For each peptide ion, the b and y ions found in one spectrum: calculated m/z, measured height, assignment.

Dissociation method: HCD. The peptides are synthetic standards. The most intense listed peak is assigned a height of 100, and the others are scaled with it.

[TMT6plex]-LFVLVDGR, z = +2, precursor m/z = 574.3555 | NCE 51
moz=175.119, relInt=23, ann=y1
moz=232.140, relInt=100, ann=y2
moz=343.254, relInt=47, ann=b1
moz=347.167, relInt=3, ann=y3
moz=446.236, relInt=2, ann=y4
moz=490.323, relInt=56, ann=b2
moz=559.320, relInt=2, ann=y5
moz=589.391, relInt=24, ann=b3
moz=658.388, relInt=1, ann=y6
moz=702.475, relInt=4, ann=b4
moz=805.457, relInt=2, ann=y7

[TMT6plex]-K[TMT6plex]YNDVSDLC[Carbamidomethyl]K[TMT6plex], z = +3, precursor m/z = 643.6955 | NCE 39
moz=268.657, relInt=1, ann=y2^2
moz=294.218, relInt=6, ann=b1^2
moz=375.749, relInt=4, ann=b2^2
moz=376.276, relInt=21, ann=y1
moz=432.771, relInt=10, ann=b3^2
moz=490.284, relInt=100, ann=b4^2
moz=536.306, relInt=24, ann=y2
moz=539.818, relInt=7, ann=b5^2
moz=583.335, relInt=6, ann=b6^2
moz=587.428, relInt=4, ann=b1
moz=640.848, relInt=35, ann=b7^2
moz=649.390, relInt=22, ann=y3
moz=697.390, relInt=3, ann=b8^2
moz=764.417, relInt=7, ann=y4
moz=777.405, relInt=1, ann=b9^2
moz=851.449, relInt=17, ann=y5
moz=950.518, relInt=7, ann=y6
moz=979.561, relInt=6, ann=b4
moz=1065.545, relInt=1, ann=y7
moz=1179.588, relInt=1, ann=y8
moz=1280.689, relInt=4, ann=b7

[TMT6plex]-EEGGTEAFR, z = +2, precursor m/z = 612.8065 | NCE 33
moz=175.119, relInt=100, ann=y1
moz=322.187, relInt=8, ann=y2
moz=359.213, relInt=41, ann=b1
moz=393.224, relInt=72, ann=y3
moz=488.255, relInt=36, ann=b2
moz=545.277, relInt=7, ann=b3
moz=602.298, relInt=11, ann=b4
moz=680.336, relInt=5, ann=y6
moz=703.346, relInt=19, ann=b5
moz=737.358, relInt=35, ann=y7
moz=832.389, relInt=75, ann=b6
moz=866.400, relInt=31, ann=y8
moz=903.426, relInt=63, ann=b7
moz=1050.494, relInt=28, ann=b8

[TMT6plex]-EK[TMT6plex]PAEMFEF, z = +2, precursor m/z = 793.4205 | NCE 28
moz=166.086, relInt=1, ann=y1
moz=295.129, relInt=2, ann=y2
moz=359.213, relInt=7, ann=b1
moz=442.197, relInt=2, ann=y3
moz=442.784, relInt=4, ann=b4^2
moz=507.305, relInt=29, ann=b5^2
moz=572.825, relInt=37, ann=b6^2
moz=646.360, relInt=50, ann=b7^2
moz=710.881, relInt=100, ann=b8^2
moz=716.471, relInt=10, ann=b2
moz=870.370, relInt=4, ann=y7
moz=884.561, relInt=1, ann=b4
moz=1013.603, relInt=5, ann=b5
moz=1144.644, relInt=5, ann=b6
moz=1227.628, relInt=3, ann=y8
moz=1291.712, relInt=3, ann=b7

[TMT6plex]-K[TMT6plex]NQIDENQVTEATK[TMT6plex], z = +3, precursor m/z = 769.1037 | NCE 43
moz=294.218, relInt=4, ann=b1^2
moz=351.239, relInt=12, ann=b2^2
moz=376.276, relInt=36, ann=y1
moz=415.268, relInt=39, ann=b3^2
moz=471.810, relInt=12, ann=b4^2
moz=477.323, relInt=32, ann=y2
moz=529.324, relInt=100, ann=b5^2
moz=548.361, relInt=38, ann=y3
moz=587.428, relInt=10, ann=b1
moz=593.845, relInt=28, ann=b6^2
moz=650.867, relInt=38, ann=b7^2
moz=677.403, relInt=18, ann=y4
moz=701.471, relInt=5, ann=b2
moz=714.896, relInt=17, ann=b8^2
moz=764.430, relInt=3, ann=b9^2
moz=778.451, relInt=34, ann=y5
moz=829.530, relInt=9, ann=b3
moz=877.519, relInt=7, ann=y6
moz=942.614, relInt=4, ann=b4
moz=1005.578, relInt=1, ann=y7
moz=1057.641, relInt=10, ann=b5
moz=1186.683, relInt=2, ann=b6
moz=1300.726, relInt=4, ann=b7

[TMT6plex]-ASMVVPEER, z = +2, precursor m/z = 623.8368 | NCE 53
moz=175.119, relInt=74, ann=y1
moz=301.207, relInt=38, ann=b1
moz=304.162, relInt=36, ann=y2
moz=388.239, relInt=100, ann=b2
moz=519.280, relInt=80, ann=b3
moz=530.257, relInt=11, ann=y4
moz=618.348, relInt=21, ann=b4
moz=629.325, relInt=2, ann=y5
moz=717.417, relInt=2, ann=b5

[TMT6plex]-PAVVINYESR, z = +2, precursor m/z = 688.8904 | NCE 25
moz=175.119, relInt=16, ann=y1
moz=262.151, relInt=100, ann=y2
moz=391.194, relInt=2, ann=y3
moz=398.260, relInt=19, ann=b2
moz=497.328, relInt=29, ann=b3
moz=554.257, relInt=6, ann=y4
moz=596.397, relInt=25, ann=b4
moz=709.481, relInt=18, ann=b5
moz=781.384, relInt=10, ann=y6
moz=823.524, relInt=10, ann=b6
moz=880.452, relInt=13, ann=y7
moz=979.521, relInt=5, ann=y8
moz=986.587, relInt=4, ann=b7
moz=1050.558, relInt=5, ann=y9
moz=1115.630, relInt=23, ann=b8
moz=1202.662, relInt=4, ann=b9

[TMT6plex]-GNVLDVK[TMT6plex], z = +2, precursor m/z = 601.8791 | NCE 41
moz=287.192, relInt=15, ann=b1
moz=376.276, relInt=47, ann=y1
moz=401.235, relInt=39, ann=b2
moz=475.344, relInt=78, ann=y2
moz=500.303, relInt=43, ann=b3
moz=590.371, relInt=24, ann=y3
moz=613.387, relInt=23, ann=b4
moz=703.455, relInt=18, ann=y4
moz=728.414, relInt=100, ann=b5
moz=802.524, relInt=8, ann=y5
moz=827.482, relInt=14, ann=b6
moz=916.567, relInt=2, ann=y6

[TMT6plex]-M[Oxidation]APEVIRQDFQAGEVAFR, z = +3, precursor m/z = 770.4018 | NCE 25
moz=175.119, relInt=1, ann=y1
moz=492.293, relInt=1, ann=y4
moz=643.342, relInt=5, ann=b9^2
moz=749.394, relInt=100, ann=y7
moz=818.434, relInt=2, ann=y14^2
moz=909.456, relInt=2, ann=b14^2
moz=931.481, relInt=2, ann=y16^2
moz=967.000, relInt=1, ann=y17^2
moz=994.509, relInt=1, ann=b16^2
moz=1024.521, relInt=3, ann=y9

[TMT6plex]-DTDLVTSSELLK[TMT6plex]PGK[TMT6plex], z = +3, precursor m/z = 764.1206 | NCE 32
moz=345.197, relInt=8, ann=b1
moz=376.276, relInt=7, ann=y1
moz=433.297, relInt=3, ann=y2
moz=444.308, relInt=16, ann=y4^2
moz=446.245, relInt=3, ann=b2
moz=500.850, relInt=9, ann=y5^2
moz=530.350, relInt=100, ann=y3
moz=557.392, relInt=16, ann=y6^2
moz=561.272, relInt=27, ann=b3
moz=621.913, relInt=3, ann=y7^2
moz=665.429, relInt=3, ann=y8^2
moz=674.356, relInt=9, ann=b4
moz=708.945, relInt=5, ann=y9^2
moz=759.469, relInt=13, ann=y10^2
moz=773.424, relInt=13, ann=b5
moz=809.003, relInt=6, ann=y11^2
moz=865.545, relInt=18, ann=y12^2
moz=874.472, relInt=4, ann=b6
moz=881.006, relInt=78, ann=b12^2
moz=887.608, relInt=12, ann=y4
moz=923.059, relInt=3, ann=y13^2
moz=958.043, relInt=1, ann=b14^2
moz=961.504, relInt=2, ann=b7
moz=973.582, relInt=5, ann=y14^2
moz=1000.692, relInt=4, ann=y5
moz=1048.536, relInt=1, ann=b8
moz=1113.776, relInt=2, ann=y6
moz=1177.579, relInt=6, ann=b9
moz=1290.663, relInt=4, ann=b10
moz=1403.747, relInt=3, ann=b11
moz=1416.883, relInt=1, ann=y9

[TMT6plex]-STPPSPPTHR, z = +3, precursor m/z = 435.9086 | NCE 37
moz=175.119, relInt=27, ann=y1
moz=255.643, relInt=9, ann=y4^2
moz=304.169, relInt=11, ann=y5^2
moz=312.178, relInt=3, ann=y2
moz=317.202, relInt=11, ann=b1
moz=413.226, relInt=5, ann=y3
moz=418.250, relInt=100, ann=b2
moz=510.278, relInt=49, ann=y4
moz=515.303, relInt=2, ann=b3
moz=607.331, relInt=26, ann=y5
moz=694.363, relInt=11, ann=y6
moz=699.387, relInt=8, ann=b5
moz=791.416, relInt=7, ann=y7